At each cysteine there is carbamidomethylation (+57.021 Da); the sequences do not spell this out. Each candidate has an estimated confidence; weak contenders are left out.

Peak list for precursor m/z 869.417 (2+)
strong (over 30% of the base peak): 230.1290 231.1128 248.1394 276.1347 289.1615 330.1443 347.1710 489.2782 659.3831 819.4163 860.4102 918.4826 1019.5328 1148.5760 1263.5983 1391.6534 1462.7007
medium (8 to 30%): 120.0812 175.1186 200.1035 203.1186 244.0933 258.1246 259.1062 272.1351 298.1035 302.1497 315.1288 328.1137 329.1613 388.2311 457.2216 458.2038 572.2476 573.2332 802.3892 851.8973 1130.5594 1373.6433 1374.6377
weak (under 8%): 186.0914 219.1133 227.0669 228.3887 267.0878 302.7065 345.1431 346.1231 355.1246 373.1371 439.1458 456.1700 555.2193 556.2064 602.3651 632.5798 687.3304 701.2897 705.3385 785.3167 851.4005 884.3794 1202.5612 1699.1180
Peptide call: QFAQDETVCGITVNR
Posterior probability: 99%
Formula: C72H116N22O26S
Matched intensity: 84%
Protein match: Lysozyme-like protein 7 (lys-7, O16202)
Location: 239-253
Protein's organism: Caenorhabditis elegans
Marked peaks: 120.0812 (imm. F); 175.1186 (y1); 200.1035 (int. AQ); 219.1133 (int. FA); 244.0933 (int. QD); 248.1394 (a2); 258.1246 (b2-H2O); 259.1062 (b2-NH3); 272.1351 (y2-NH3); 276.1347 (b2); 289.1615 (y2); 315.1288 (int. AQD); 328.1137 (int. DET-H2O); 329.1613 (b3-H2O); 330.1443 (b3-NH3); 346.1231 (int. DET); 347.1710 (b3); 355.1246 (int. QDE-H2O); 373.1371 (int. QDE); 388.2311 (y3); 457.2216 (b4-H2O); 458.2038 (b4-NH3); 489.2782 (y4); 572.2476 (b5-H2O); 573.2332 (b5-NH3); 602.3651 (y5); 659.3831 (y6); 687.3304 (y12-H2O 2+); 701.2897 (b6-H2O); 802.3892 (y7-NH3); 819.4163 (y7); 860.4102 (precursor-H2O 2+); 918.4826 (y8); 1019.5328 (y9); 1130.5594 (y10-H2O); 1148.5760 (y10); 1263.5983 (y11); 1373.6433 (y12-H2O); 1374.6377 (y12-NH3); 1391.6534 (y12); 1462.7007 (y13)

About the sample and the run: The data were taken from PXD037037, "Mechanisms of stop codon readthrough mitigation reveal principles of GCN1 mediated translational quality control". Species listed for the study: Caenorhabditis elegans and Homo sapiens. Enzyme: trypsin. Measured on Q Exactive HF (HCD).